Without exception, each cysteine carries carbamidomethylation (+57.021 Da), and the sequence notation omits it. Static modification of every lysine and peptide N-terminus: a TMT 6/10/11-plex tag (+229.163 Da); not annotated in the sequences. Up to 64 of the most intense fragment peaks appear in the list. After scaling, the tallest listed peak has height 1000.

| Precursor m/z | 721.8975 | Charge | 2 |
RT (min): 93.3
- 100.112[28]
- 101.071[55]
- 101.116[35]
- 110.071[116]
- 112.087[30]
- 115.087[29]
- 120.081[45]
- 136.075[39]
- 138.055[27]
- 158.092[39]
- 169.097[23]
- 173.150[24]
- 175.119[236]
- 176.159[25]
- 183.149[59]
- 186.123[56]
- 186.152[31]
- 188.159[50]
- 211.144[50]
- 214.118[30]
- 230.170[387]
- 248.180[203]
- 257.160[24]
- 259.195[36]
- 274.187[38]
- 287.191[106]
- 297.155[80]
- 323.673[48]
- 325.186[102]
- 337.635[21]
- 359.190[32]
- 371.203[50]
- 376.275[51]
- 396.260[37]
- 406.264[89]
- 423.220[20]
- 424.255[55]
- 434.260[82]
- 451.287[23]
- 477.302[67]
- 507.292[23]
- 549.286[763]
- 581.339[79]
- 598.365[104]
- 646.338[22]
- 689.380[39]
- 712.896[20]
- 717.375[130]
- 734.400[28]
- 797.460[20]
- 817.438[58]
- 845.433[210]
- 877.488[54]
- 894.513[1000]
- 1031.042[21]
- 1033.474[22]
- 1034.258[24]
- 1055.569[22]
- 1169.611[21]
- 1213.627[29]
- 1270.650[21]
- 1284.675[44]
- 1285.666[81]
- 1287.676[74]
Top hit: GFDPAQPLNVR, 99%
Modifications: only the fixed ones
Elemental formula: C62[13C]4H104N17[15N]O18
Monoisotopic mass: 1441.7881 Da
Error: -5.3 ppm
Matched intensity: 77%
Backbone bonds with an ion: 9 of 10
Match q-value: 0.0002
Protein match: Nuclear pore complex protein Nup160 (Nup160, Q9Z0W3)
Location: 656-666
Fragment ions:
101.07  Q immonium
112.09  R-NH3 immonium
120.08  F immonium
158.09  y1-NH3
169.10  int PA
175.12  y1
183.15  int PL-CO
186.12  int NV-CO
211.14  int PL
214.12  int NV
230.17  whole tag
257.16  y2-NH3
259.20  a1
274.19  y2
287.19  b1
297.16  int PAQ
325.19  int PLN
371.20  y3-NH3
406.26  a2
424.26  int PLNV
434.26  b2
507.29  int PAQPL
549.29  b3
581.34  y5-NH3
598.37  y5
646.34  b4
689.38  a5
712.90  precursor-H2O++
717.38  b5
797.46  y7
817.44  a6
845.43  b6
877.49  y8-NH3
894.51  y8
1055.57  b8
1169.61  b9

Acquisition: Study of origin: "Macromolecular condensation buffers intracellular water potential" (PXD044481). This sample is of Mus musculus origin. Experimental condition: material: primary lung fibroblasts; tmt channels: control, hypoosmotic, hyperosmotic, low temperature, high temperature (duplicates) mixed in one run. Proteins were proteolysed with trypsin. The measurements used Q Exactive as the mass spectrometer and HCD for fragmentation.